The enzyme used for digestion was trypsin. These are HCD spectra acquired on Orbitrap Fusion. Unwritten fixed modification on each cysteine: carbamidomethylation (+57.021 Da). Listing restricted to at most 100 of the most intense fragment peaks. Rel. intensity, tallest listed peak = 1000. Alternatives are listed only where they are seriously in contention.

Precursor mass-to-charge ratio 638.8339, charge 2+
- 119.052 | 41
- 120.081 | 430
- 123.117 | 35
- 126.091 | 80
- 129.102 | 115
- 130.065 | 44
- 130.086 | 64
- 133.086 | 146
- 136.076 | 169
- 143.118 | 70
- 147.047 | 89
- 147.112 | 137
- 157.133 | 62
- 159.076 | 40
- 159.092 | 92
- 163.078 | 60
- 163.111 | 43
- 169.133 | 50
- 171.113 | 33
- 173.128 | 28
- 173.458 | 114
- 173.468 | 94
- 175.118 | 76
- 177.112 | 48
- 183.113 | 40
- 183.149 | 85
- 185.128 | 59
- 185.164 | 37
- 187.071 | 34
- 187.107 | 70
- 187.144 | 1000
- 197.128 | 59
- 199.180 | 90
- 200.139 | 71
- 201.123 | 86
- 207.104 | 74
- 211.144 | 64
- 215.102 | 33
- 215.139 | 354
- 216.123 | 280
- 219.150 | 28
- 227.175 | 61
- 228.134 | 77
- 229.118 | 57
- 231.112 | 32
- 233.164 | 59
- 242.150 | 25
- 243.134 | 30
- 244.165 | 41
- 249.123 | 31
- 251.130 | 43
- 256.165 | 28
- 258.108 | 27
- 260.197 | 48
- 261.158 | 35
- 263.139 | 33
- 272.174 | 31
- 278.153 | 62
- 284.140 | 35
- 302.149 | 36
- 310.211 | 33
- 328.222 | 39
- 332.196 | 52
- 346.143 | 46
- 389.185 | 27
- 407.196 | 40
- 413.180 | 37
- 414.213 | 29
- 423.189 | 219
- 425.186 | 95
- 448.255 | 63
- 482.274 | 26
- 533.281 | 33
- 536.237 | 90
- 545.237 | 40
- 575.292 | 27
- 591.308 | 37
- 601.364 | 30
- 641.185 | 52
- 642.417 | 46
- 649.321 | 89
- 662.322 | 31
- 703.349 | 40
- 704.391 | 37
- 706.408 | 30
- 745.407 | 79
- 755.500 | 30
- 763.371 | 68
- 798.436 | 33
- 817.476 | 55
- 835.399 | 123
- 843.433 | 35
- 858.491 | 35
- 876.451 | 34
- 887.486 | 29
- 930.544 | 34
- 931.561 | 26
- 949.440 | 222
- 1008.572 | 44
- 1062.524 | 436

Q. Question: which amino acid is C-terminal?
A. Residue: lysine (K).

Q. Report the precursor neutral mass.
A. Take the m/z, subtract 1.00728, multiply what remains by 2, and you get 1275.653 Da.

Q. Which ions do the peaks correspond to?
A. 147.112 y(1) +K, 278.153 y(2) +M, 407.196 y(3) +E, 536.237 y(4) +E, 649.321 y(5) +L, 835.399 y(6) +W, 949.440 y(7) +N, 1062.524 y(8) +L, 215.139 b(2) +TI, 328.222 b(3) +L, 129.102 y(1)-H2O, 130.086 y(1)-NH3, 389.185 y(3)-H2O, 197.128 b(2)-H2O, 310.211 b(3)-H2O, 187.144 a(2), 414.213 int LNW, 159.092 imm W

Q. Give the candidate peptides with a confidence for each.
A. TILNWLEEMK (confidence 99%)

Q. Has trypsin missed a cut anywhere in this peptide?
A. No site was missed.

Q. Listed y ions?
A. y1, y2, y3, y4, y5, y6, y7 and y8.